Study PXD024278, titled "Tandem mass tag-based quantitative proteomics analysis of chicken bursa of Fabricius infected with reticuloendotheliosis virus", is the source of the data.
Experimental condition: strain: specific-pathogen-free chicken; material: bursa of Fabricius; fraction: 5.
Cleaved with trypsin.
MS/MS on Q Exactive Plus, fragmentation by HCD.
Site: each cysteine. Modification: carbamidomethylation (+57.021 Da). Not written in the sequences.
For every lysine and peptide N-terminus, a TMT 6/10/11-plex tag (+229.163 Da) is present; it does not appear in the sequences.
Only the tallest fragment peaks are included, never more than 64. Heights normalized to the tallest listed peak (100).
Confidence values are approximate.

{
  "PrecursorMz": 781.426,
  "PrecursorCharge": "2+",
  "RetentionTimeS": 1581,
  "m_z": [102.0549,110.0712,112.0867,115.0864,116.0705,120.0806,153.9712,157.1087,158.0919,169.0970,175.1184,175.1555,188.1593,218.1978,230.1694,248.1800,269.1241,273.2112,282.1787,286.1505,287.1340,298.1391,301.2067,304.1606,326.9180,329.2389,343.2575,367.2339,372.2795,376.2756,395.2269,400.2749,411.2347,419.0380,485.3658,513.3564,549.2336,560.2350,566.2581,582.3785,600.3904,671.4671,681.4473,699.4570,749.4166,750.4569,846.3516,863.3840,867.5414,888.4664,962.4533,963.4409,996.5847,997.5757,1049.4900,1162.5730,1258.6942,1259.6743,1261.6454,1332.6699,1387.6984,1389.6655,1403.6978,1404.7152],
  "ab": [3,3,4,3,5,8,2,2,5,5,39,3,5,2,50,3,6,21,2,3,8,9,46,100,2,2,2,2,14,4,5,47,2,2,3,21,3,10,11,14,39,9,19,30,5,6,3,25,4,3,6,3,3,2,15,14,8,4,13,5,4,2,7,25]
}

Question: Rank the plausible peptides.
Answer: AVISVPAEFDER
ID confidence: confident

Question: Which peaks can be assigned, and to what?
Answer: 102.0549 [Imm-E], 112.0867 [Imm-R-NH3], 120.0806 [Imm-F], 157.1087 [y1-H2O], 158.0919 [y1-NH3], 169.0970 [int PA], 175.1184 [y1], 230.1694 [cleaved tag], 273.2112 [a1], 286.1505 [y2-H2O], 287.1340 [y2-NH3], 298.1391 [int PAE], 301.2067 [b1], 304.1606 [y2], 372.2795 [a2], 400.2749 [b2], 485.3658 [a3], 513.3564 [b3], 549.2336 [y4-NH3], 560.2350 [int PAEFD], 566.2581 [y4], 582.3785 [b4-H2O], 600.3904 [b4], 671.4671 [a5], 681.4473 [b5-H2O], 699.4570 [b5], 846.3516 [y7-NH3], 863.3840 [y7], 867.5414 [b7], 962.4533 [y8], 996.5847 [b8], 1049.4900 [y9], 1162.5730 [y10], 1258.6942 [b10], 1261.6454 [y11]

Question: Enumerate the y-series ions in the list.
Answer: y1, y2, y4, y7, y8, y9, y10 and y11.

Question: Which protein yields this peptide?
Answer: Heat shock 70 kDa protein 13 (HSPA13, A0A8V0XPG2), residues 188 to 199; it is shared, with other genes numbering 1.

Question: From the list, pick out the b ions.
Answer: b1, b2, b3, b4, b5, b7, b8 and b10.